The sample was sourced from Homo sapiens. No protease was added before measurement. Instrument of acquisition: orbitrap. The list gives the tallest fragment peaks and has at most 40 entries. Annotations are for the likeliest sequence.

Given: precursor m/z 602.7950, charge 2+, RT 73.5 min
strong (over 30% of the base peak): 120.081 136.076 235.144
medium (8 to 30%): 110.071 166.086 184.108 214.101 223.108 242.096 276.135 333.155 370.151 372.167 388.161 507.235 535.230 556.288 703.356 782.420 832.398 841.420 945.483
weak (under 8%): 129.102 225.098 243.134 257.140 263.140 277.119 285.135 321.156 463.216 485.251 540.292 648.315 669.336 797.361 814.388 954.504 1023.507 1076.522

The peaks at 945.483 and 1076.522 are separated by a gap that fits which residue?
A difference of 131.039 is observed; it matches methionine (M), residue mass 131.040.

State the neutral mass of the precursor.
1203.575 Da = 2 × (m/z − 1.00728).

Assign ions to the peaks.
- 136.076: imm. Y
- 120.081: imm. F
- 945.483: y7
- 703.356: y5
- 832.398: y6
- 556.288: y4
- 242.096: b2-H2O
- 485.251: y3
- 814.388: y6-H2O
- 277.119: EF internal
- 243.134: LE internal
- 321.156: y2-NH3
- 1076.522: y8
- 1023.507: b8

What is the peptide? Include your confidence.
  QMLEFAFRY (99%)

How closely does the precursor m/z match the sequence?
Theoretical m/z 602.7946; mass error +0.6 ppm.

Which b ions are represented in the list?
b8.

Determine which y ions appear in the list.
y3, y4, y5, y6, y7 and y8.